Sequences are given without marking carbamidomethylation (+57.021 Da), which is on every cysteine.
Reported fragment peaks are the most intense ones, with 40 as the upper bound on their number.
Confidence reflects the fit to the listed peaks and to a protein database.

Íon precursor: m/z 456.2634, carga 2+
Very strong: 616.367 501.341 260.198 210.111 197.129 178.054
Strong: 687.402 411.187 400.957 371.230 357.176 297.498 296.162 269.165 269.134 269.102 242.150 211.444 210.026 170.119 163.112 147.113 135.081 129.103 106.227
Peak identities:
- y1, 147.113
- y2, 260.198
- y4, 501.341
- y5, 616.367
- y6, 687.402
- b3, 296.162
- b4, 411.187
- y1-H2O, 129.103
- y3-NH3, 371.230
- a2, 197.129
- int. LQ, 242.150
- int. DLQ, 357.176
Ranking:
1. [Gln->pyro-Glu]-QLADLQIK [0.99]
Modified residues: cyclisation to pyroglutamate on the N-terminus; Chemical formula: C41H70N10O13; Precursor error: -0.1 ppm; Intensity explained: 56%; Neutral mass: 910.512 Da; Order not shown by the fragments: Q1-L2, L5-Q6

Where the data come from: Enzyme: trypsin. Instrument: Q Exactive (fragmentation by HCD).